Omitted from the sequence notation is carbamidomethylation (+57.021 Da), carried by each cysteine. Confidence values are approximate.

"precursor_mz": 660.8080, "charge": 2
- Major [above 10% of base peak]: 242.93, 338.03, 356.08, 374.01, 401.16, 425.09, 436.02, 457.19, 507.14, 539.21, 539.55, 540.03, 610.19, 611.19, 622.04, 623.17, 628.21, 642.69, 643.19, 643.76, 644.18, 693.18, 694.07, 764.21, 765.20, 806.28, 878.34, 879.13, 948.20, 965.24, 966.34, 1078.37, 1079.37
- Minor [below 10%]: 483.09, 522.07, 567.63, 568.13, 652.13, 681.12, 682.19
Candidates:
1) ELISNAADACEK (near certain, 99%)
Modified residues: only the fixed ones | Molecular formula: C53H89N15O22S | Bond coverage: 8 of 11 | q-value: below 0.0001 | Precursor neutral mass: 1319.601 Da
Fragment matches:
y3 +CEK 436.02
y4 +A 507.14
y5 +D 622.04
y6 +A 693.18
y7 +A 764.21
y8 +N 878.34
y9 +S 965.24
y9(2+) 483.09
y10 +I 1078.37
y10(2+) 539.55
b2 +EL 242.93
b3 +I 356.08
b6 +SNA 628.21
b4-H2O 425.09
b5-H2O 539.21
b6-H2O 610.19
b3-H2O or y6-H2O(2+) 338.03
y5 M+1 623.17
y6 M+1 694.07
y7 M+1 765.20
y9 M+1 966.34
y10 M+1 1079.37

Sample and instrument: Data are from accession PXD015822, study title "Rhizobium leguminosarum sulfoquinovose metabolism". The sample analysed here came from Rhizobium cf. leguminosarum. Whole-cell lysates in SDS buffer, acetone precipitation, urea/thiourea resuspension, TCEP reduction, chloroacetamide alkylation, overnight trypsin digestion, C18 StageTip cleanup; label-free DDA on LTQ Orbitrap Elite. Conditions of this sample: material: whole cell lysate; treatment: sulfoquinovose. Protein digestion was performed with trypsin. Instrument used: LTQ Orbitrap Elite. Fragmentation used: CID. Expect fragment mass errors of up to 0.5 m/z.